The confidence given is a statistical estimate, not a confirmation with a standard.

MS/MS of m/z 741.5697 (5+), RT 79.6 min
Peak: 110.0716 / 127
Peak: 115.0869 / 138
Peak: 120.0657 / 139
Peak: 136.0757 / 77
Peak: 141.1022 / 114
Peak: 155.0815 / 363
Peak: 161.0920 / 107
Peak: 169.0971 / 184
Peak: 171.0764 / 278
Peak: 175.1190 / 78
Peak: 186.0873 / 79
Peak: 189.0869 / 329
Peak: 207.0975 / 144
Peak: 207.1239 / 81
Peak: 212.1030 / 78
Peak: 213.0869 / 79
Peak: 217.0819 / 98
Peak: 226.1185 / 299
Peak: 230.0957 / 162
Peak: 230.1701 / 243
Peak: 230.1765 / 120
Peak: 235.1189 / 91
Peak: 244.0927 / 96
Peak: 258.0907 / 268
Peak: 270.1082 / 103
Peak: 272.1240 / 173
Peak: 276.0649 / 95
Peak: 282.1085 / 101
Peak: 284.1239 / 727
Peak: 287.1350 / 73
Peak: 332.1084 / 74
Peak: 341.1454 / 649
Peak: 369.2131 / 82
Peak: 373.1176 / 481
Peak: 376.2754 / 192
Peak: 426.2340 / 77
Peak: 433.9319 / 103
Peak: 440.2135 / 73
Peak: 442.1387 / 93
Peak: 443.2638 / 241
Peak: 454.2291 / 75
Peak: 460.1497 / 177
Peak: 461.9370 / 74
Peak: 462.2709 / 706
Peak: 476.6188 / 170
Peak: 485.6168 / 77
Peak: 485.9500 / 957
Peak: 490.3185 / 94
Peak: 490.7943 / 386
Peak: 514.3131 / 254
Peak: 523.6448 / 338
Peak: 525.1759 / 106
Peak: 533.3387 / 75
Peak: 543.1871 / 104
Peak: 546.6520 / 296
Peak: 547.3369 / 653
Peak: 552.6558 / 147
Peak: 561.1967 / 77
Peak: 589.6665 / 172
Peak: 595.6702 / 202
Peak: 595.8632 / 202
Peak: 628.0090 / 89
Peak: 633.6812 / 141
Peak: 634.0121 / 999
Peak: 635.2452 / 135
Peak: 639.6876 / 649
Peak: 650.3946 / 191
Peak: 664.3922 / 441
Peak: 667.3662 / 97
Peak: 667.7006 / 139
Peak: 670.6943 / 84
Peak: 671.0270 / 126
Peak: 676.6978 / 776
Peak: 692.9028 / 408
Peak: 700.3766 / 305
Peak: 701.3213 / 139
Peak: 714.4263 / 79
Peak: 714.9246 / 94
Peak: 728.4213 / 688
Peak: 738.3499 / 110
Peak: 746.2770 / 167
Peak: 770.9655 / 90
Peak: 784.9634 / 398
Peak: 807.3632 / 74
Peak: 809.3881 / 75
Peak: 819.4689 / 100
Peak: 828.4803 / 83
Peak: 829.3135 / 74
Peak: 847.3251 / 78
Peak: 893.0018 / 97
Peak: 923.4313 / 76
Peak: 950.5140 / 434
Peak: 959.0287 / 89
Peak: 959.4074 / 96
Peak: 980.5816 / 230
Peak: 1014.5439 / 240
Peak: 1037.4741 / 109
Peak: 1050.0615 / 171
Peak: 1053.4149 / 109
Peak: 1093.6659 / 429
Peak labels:
- y1, 120.0657
- y2, 207.0975
- y10, 1053.4149
- b4, 980.5816
- b4++, 490.7943
- b5, 1093.6659
- b5++, 547.3369
- b6++, 595.8632
- b7++, 664.3922
- b7+++, 443.2638
- b8++, 692.9028
- b8+++, 462.2709
- b9++, 728.4213
- b9+++, 485.9500
- b10++, 784.9634
- b10+++, 523.6448
- b11++, 828.4803
- b11+++, 552.6558
- b12++, 893.0018
- b12+++, 595.6702
- b13++, 950.5140
- b13+++, 634.0121
- b14++, 1014.5439
- b14+++, 676.6978
- b15++, 1050.0615
- b15+++, 700.3766
- y2-H2O, 189.0869
- b11-H2O++, 819.4689
- internal PA-CO, 141.1022
- internal GP, 155.0815
- internal PA, 169.0971
- internal GQ, 186.0873
- internal PH-CO, 207.1239
- internal SE, 217.0819
- internal GPA, 226.1185
- internal PC[Carbamidomethyl]-CO, 230.0957
- internal PH, 235.1189
- internal DQ, 244.0927
- internal PC[Carbamidomethyl], 258.0907
- internal C[Carbamidomethyl]D, 276.0649
- internal PAD, 284.1239
- internal TGQ, 287.1350
- internal SED, 332.1084
- internal GPAD, 341.1454
- internal PC[Carbamidomethyl]D, 373.1176
- internal PC[Carbamidomethyl]DS, 460.1497
- internal PC[Carbamidomethyl]DST, 561.1967
- imm H, 110.0716
- imm Y, 136.0757
- intact tag, 230.1701
Candidates, best first:
1. [TMT6plex]-K[TMT6plex]YTELPHGAISEDQAVGPADIPC[Carbamidomethyl]DSTGQTST, 99%
Mods: a TMT 6/10/11-plex tag on the N-terminus, a TMT 6/10/11-plex tag on K1 and carbamidomethylation on C23
Molecular formula: C152[13C]8H253N39[15N]2O57S
Theoretical neutral mass: 3702.8089 Da
Backbone bonds with an ion: 15 of 30
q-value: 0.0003
Source protein: dCTP pyrophosphatase 1 (DCTPP1, Q9H773)
Protein positions: 140-170
Taxon: Homo sapiens
Neutral mass: 3702.812 Da

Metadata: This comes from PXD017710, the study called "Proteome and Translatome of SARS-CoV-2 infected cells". Source organism: Homo sapiens. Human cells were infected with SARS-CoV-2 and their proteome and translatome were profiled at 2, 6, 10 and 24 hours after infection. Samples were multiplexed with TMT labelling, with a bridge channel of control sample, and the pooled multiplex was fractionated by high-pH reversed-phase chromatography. Methanol/chloroform precipitation, urea lysis, LysC/trypsin digestion, C18 SepPak desalting, TMT labelling, pooling, high-pH reversed-phase fractionation (8 fractions); Q Exactive HF. Sample details: run type: fraction series; material: cells; fraction: 3. The protease used was trypsin. Fragment spectra were generated by HCD and measured on Q Exactive HF.